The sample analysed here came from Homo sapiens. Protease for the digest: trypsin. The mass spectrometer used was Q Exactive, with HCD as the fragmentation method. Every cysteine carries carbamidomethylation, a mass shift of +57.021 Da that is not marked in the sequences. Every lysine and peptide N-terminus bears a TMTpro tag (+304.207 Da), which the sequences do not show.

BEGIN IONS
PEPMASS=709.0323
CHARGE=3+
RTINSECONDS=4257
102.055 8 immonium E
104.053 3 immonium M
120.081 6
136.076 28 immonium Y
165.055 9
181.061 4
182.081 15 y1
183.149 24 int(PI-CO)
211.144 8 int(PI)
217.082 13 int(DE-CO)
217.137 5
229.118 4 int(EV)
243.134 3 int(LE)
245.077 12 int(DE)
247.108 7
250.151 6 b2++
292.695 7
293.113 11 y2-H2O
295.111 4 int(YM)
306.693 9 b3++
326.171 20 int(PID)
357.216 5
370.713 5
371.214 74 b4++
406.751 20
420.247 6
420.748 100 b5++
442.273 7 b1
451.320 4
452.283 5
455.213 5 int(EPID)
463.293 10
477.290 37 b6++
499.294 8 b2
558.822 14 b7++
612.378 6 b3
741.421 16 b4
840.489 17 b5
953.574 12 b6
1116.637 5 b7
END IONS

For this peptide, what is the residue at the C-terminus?
It is tyrosine (Y).

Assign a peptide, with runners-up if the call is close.
HGLEVIYMIEPIDEY - very high, 99%

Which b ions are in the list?
b1, b2, b3, b4, b5, b6 and b7.

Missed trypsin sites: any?
No missed cleavages.

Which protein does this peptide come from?
Heat shock protein HSP 90-alpha (HSP90AA1, P07900), residues 514 to 528.

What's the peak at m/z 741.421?
m/z 741.421, ion b4, the first 4 residues (HGLE), charge 1+.